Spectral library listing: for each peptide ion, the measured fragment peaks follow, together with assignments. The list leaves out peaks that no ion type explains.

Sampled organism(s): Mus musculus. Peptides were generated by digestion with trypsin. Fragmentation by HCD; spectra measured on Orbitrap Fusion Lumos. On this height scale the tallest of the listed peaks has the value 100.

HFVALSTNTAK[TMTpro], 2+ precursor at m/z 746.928
110.071 46 imm. H
120.081 3 imm. F
171.113 2 VA internal
216.098 1 TN internal
219.149 6 FV-CO internal
247.145 8 FV internal
257.140 72 a2
285.135 100 b2
305.214 6 intact tag
318.182 10 FVA internal
356.208 2 a3
366.193 66 b3-H2O
384.203 31 b3
427.245 3 a4
437.230 2 b4-H2O
451.320 35 y1
455.240 37 b4
522.358 24 y2
540.330 10 a5
568.325 13 b5
605.395 2 y3-H2O
623.406 17 y3
637.344 3 b6-H2O
655.358 4 b6
719.438 2 y4-H2O
720.426 2 y4-NH3
737.449 16 y4
737.922 2 p-H2O++
738.395 2 b7-H2O
820.483 2 y5-H2O
821.473 2 y5-NH3
838.497 19 y5
870.445 3 b8
907.518 5 y6-H2O
908.502 3 y6-NH3
925.529 40 y6
953.484 2 b9-H2O
1020.603 3 y7-H2O
1021.589 2 y7-NH3
1038.614 14 y7
1042.533 1 b10
1091.641 2 y8-H2O
1092.621 2 y8-NH3
1109.649 21 y8
1190.712 3 y9-H2O
1191.691 2 y9-NH3
1208.718 18 y9
1355.795 3 y10
Match probability: 99%

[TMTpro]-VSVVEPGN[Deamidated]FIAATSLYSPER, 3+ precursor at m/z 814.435
102.055 3 imm. E
120.081 16 imm. F
143.081 1 AA internal
155.081 3 PG internal
173.091 1 AT internal
175.119 12 y1
185.092 1 SP internal
185.128 2 IA internal
209.092 2 EP-H2O internal
226.118 1 AAT-H2O internal
227.102 2 EP internal
229.118 2 VE internal
233.165 3 FI-CO internal
235.107 2 N[Deamidated]F-CO internal
244.128 2 AAT internal
261.160 2 FI internal
263.103 1 N[Deamidated]F internal
270.109 50 PGN[Deamidated] internal
287.135 1 y2-NH3
305.215 4 intact tag
332.198 1 FIA internal
376.288 2 a1
384.188 10 y3-NH3
399.152 2 EPGN[Deamidated] internal
401.214 13 y3
404.283 11 b1
417.177 16 PGN[Deamidated]F internal
471.218 3 y4-NH3
473.304 1 b2-H2O
488.246 19 y4
491.315 11 b2
530.261 4 PGN[Deamidated]FI internal
562.389 4 a3
572.373 5 b3-H2O
590.384 28 b3
601.299 4 PGN[Deamidated]FIA internal
651.310 17 y5
661.459 2 a4
689.452 36 b4
764.394 10 y6
790.499 4 a5
818.495 100 b5
851.426 17 y7
952.474 19 y8
972.573 1 b7
1005.498 2 y9-H2O
1023.511 22 y9
1069.581 3 b8-H2O
1076.536 5 y10-H2O
1087.596 19 b8
1094.548 37 y10
1189.627 1 y11-H2O
1207.632 9 y11
1216.647 1 b9-H2O
1234.662 7 b9
1347.750 1 b10
1348.752 1 b10 isotope
1354.700 2 y12
Match probability: 99%

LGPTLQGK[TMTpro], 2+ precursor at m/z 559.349
171.113 11 b2
238.119 20 GPT-H2O internal
256.129 17 GPT internal
268.165 2 b3
294.181 9 PTL-H2O internal
299.172 2 LQG internal
305.215 5 intact tag
312.192 4 PTL internal
341.218 6 a4
351.203 19 b4-H2O
366.733 2 y4-NH3++
369.214 8 b4
375.247 3 y4++
416.764 2 y5-H2O++
440.249 3 PTLQ internal
451.320 17 y1
454.303 7 a5
464.287 7 b5-H2O
474.296 15 y6++
482.297 4 b5
497.272 2 PTLQG internal
502.806 3 y7++
508.342 100 y2
618.390 9 y3-H2O
619.374 27 y3-NH3
636.401 71 y3
732.460 3 y4-NH3
749.485 30 y4
833.505 2 y5-NH3
850.532 11 y5
Match probability: 99%